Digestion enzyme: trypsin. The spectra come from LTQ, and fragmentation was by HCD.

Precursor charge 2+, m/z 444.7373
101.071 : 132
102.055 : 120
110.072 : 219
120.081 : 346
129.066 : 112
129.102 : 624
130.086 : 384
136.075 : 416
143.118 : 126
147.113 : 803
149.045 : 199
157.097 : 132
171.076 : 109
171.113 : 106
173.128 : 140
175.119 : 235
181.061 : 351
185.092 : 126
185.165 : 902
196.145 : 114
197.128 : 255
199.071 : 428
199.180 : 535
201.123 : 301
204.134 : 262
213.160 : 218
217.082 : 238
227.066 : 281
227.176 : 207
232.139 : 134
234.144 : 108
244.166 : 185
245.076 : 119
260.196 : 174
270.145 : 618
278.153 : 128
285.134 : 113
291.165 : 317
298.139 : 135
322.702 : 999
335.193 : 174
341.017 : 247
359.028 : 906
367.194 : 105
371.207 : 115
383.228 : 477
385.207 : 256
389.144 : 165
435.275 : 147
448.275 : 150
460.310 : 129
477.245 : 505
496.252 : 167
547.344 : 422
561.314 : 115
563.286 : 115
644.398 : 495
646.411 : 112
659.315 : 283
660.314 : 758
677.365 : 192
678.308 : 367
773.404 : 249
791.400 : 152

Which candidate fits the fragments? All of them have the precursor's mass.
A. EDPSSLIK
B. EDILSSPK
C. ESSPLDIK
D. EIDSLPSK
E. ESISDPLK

A

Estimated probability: 98%
Assigned peaks: 322.702 y(6)++ | 147.113 y(1) | 129.102 y(1)-H2O | 644.398 y(6) | 547.344 y(5) | 130.086 y(1)-NH3 | 227.066 b(2)-H2O | 385.207 internal-PSSL | 217.082 a(2) | 260.196 y(2) | 460.310 y(4) | 102.055 a(1) | 245.076 b(2) | 371.207 y(7)-H2O++